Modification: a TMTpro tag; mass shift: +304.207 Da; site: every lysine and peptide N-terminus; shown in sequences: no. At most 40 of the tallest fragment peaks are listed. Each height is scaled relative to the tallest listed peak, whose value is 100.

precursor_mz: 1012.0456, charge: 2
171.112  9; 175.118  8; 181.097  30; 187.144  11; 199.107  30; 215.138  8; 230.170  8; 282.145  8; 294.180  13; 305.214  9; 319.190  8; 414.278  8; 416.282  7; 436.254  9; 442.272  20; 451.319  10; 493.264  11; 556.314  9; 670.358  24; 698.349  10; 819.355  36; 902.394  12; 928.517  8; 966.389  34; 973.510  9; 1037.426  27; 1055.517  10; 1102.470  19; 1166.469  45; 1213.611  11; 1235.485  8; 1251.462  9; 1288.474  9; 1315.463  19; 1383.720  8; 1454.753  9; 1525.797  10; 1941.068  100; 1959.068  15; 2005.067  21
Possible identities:
1. MFDQTQIQEFK: 0.90
Matched intensity: 11%; Backbone bonds with an ion: 4 of 10; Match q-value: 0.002; Measured neutral mass: 2022.077 Da; Order not fixed by the main ion series: F2-D3, Q4-Q6, I7-F10
Peak identities:
ion	m/z
intact tag	305.214
b1	436.254
y1	451.319
a3	670.358
b3	698.349
b6	1055.517

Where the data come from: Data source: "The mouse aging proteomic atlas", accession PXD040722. Source organism: Mus musculus. For digestion, trypsin was used. Acquisition was done on Orbitrap Fusion Lumos.